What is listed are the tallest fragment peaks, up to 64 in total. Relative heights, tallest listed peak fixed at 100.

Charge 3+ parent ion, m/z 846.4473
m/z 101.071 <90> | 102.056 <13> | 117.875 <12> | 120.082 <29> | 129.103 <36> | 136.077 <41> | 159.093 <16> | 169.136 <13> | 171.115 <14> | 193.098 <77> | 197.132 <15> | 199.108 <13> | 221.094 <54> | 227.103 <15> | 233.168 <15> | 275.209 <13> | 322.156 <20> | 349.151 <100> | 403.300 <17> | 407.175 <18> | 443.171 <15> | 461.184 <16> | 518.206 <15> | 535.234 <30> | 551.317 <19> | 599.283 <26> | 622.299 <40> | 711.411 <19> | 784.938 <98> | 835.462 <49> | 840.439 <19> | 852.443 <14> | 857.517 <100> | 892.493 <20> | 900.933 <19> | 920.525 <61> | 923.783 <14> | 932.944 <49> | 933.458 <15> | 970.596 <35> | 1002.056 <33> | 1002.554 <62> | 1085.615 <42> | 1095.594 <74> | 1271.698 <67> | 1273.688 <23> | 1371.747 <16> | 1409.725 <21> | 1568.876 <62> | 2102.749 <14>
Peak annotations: [(275.209, "y2"), (403.300, "y3"), (857.517, "y7"), (970.596, "y8"), (1085.615, "y9"), (1271.698, "y10"), (1568.876, "y13"), (784.938, "y13 2+"), (835.462, "y14 2+"), (920.525, "y16 2+"), (1002.056, "y17 2+"), (221.094, "b2"), (349.151, "b3"), (535.234, "b4"), (129.103, "y1-H2O"), (518.206, "b4-NH3"), (193.098, "a2"), (840.439, "precursor-H2O 3+"), (171.115, "int. GL"), (199.108, "int. TP"), (227.103, "int. PE"), (407.175, "int. WYG"), (599.283, "int. PTVWD"), (101.071, "immonium Q"), (102.056, "immonium E"), (136.077, "immonium Y"), (159.093, "immonium W"), (1002.554, "y17 2+ M+1")]
Proposed peptide: GYQWYGLTPTVWDIPEEVKKK
ID confidence: very strong
Could also be: nothing close
Mods: none | Calculated mass: 2536.3002 Da | Error: +7.8 ppm | Matched intensity: 71% | Protein: BFD-like [2Fe-2S] binding domain-containing protein (SAMN02745219_01412, A0A1M6F9S6) | Neutral mass: 2536.320 Da

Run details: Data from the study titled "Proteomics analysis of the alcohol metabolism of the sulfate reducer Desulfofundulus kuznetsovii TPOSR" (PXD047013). Organism(s): Desulfofundulus sp. TPOSR. Experimental condition: strain: TPOSR (DSM 110707); genome: GCF_011393055.1; material: cells; treatment: lactate (20 mM) as electron donor; time: mid-exponential phase. Proteins were digested with trypsin. Spectra from Orbitrap Exploris 480, fragmentation method HCD.